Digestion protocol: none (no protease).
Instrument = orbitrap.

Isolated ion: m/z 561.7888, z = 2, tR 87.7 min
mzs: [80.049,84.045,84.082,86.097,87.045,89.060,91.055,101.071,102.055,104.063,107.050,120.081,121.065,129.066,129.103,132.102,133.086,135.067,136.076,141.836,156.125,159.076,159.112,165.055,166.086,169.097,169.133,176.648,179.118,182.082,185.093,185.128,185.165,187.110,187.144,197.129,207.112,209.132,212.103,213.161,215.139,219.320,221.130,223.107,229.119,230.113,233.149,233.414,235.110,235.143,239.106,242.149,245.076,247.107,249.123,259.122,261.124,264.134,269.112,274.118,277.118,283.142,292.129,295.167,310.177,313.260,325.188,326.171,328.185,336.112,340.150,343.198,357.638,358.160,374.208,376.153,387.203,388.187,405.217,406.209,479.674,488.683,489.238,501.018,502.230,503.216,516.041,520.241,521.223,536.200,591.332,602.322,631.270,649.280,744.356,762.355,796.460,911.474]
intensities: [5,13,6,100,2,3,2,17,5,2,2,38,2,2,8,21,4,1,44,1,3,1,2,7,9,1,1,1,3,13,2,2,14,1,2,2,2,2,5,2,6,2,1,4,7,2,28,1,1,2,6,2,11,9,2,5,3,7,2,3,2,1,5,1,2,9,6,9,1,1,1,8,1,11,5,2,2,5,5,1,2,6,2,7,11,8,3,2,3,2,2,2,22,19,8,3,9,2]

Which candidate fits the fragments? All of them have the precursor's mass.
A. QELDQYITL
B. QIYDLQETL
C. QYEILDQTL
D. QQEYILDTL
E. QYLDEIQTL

Which one? E, QYLDEIQTL.

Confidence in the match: secure, 99%
Annotated peaks:
y(1) 132.102
y(2) 233.149
b(2) 292.129
b(3) 405.217
b(4) 520.241
b(5) 649.280
b(6) 762.355
y(2)-18 215.139
y(3)-18 343.198
b(2)-18 274.118
b(3)-18 387.203
b(3)-17 388.187
b(4)-18 502.230
b(4)-17 503.216
b(5)-18 631.270
b(6)-18 744.356
a(1) 101.071
a(2) 264.134
internal-QT-18 212.103
internal-LD 229.119
internal-QT 230.113
internal-IQ 242.149
internal-DE 245.076
internal-LDE-18 340.150
internal-LDE 358.160
internal-YLDE 521.223
imm. E-18 84.045
imm. L/I 86.097
imm. E 102.055
imm. Y 136.076